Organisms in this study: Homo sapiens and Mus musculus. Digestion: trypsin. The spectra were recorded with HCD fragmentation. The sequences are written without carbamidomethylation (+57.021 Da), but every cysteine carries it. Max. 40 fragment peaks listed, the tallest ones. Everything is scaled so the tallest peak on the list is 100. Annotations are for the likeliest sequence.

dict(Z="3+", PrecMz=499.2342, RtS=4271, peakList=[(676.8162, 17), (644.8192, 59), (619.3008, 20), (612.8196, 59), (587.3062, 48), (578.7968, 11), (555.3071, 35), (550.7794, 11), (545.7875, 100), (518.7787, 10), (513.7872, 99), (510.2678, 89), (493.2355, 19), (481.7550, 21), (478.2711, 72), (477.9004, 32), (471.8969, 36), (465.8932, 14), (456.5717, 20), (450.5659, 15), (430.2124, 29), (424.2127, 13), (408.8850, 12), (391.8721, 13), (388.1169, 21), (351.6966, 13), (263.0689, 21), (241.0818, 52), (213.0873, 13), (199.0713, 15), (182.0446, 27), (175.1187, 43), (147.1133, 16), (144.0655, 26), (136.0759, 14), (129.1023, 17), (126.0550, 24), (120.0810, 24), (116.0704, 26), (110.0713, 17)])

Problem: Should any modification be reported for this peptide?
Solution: Yes, record acetylation on the N-terminus, oxidation on M3 and oxidation on M7.

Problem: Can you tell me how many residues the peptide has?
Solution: 12 amino acid residues.

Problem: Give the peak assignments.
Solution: 116.0704 a1, 144.0655 b1, 175.1187 y1, 241.0818 b2-H2O, 351.6966 y5 2+, 388.1169 b3-H2O, 477.9004 precursor-CH4SO 3+, 478.2711 y8-CH4SO 2+, 481.7550 y7 2+, 493.2355 precursor-H2O 3+, 510.2678 y8 2+, 513.7872 y9-CH4SO 2+, 545.7875 y9 2+, 587.3062 y10-CH4SO 2+, 619.3008 y10 2+, 644.8192 y11-CH4SO 2+, 676.8162 y11 2+

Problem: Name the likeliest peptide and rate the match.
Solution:
  (ac)-TDM(ox)AGLM(ox)ERLER - confident

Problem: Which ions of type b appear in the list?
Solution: b1.

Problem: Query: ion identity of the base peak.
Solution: The peak at m/z 545.7875 is the ion y9 2+, which here means the last 9 residues (AGLMERLER), charge 2+.

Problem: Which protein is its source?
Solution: Adenylyl cyclase-associated protein 2 (Cap2, Q9CYT6, Mus musculus), residues 2 to 13.